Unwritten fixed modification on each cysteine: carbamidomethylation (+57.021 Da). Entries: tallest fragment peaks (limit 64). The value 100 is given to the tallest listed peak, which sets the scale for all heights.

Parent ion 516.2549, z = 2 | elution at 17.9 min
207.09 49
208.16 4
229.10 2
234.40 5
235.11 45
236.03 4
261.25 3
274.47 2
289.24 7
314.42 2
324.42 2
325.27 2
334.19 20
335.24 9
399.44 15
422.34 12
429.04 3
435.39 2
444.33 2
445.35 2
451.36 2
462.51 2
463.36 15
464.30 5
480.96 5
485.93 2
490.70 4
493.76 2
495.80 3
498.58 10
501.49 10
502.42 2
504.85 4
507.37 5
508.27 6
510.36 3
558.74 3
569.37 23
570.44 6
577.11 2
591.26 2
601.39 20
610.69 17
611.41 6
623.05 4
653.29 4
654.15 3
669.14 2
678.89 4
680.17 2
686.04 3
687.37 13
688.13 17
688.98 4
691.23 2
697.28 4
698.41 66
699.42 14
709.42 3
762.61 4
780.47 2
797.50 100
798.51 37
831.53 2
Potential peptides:
#1 AYVEFSTSK (firm)
Mods: none | Monoisotopic mass: 1030.4971 Da | Mass error: -1.8 ppm | Intensity explained: 59% | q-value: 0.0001 | Protein match: Uncharacterized protein (Tb11.01.2920, Q383G5) | Position in protein: 67-75 | Species: Trypanosoma brucei | Measured neutral mass: 1030.495 Da
Ion assignments:
207.09 49 a(2)
208.16 4 unknown
229.10 2 unknown
234.40 5 unknown
235.11 45 b(2)
236.03 4 unknown
261.25 3 unknown
274.47 2 unknown
289.24 7 unknown
314.42 2 unknown
324.42 2 unknown
325.27 2 unknown
334.19 20 b(3)
335.24 9 y(3)
399.44 15 y(7)(2+)
422.34 12 y(4)
429.04 3 unknown
435.39 2 unknown
444.33 2 unknown
445.35 2 unknown
451.36 2 unknown
462.51 2 unknown
463.36 15 b(4)
464.30 5 b(4)+i
480.96 5 unknown
485.93 2 unknown
490.70 4 unknown
493.76 2 unknown
495.80 3 unknown
498.58 10 unknown
501.49 10 unknown
502.42 2 unknown
504.85 4 unknown
507.37 5 unknown
508.27 6 unknown
510.36 3 unknown
558.74 3 unknown
569.37 23 y(5)
570.44 6 y(5)+i
577.11 2 unknown
591.26 2 unknown
601.39 20 unknown
610.69 17 unknown
611.41 6 unknown
623.05 4 unknown
653.29 4 unknown
654.15 3 unknown
669.14 2 unknown
678.89 4 unknown
680.17 2 unknown
686.04 3 unknown
687.37 13 unknown
688.13 17 unknown
688.98 4 unknown
691.23 2 unknown
697.28 4 unknown
698.41 66 y(6)
699.42 14 y(6)+i
709.42 3 unknown
762.61 4 unknown
780.47 2 unknown
797.50 100 y(7)
798.51 37 unknown
831.53 2 unknown

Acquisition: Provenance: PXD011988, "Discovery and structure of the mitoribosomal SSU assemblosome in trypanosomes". This sample is of Trypanosoma brucei brucei TREU927 origin. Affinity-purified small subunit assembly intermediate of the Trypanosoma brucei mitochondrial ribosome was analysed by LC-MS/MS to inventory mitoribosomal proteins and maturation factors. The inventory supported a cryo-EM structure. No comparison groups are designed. The sample: strain: TREU927; material: affinity-purified mitoribosomal small subunit assembly intermediate. Enzyme used for proteolysis: trypsin. Measured on LTQ Orbitrap Elite. MS2 resolution: low (0.5 m/z tolerance).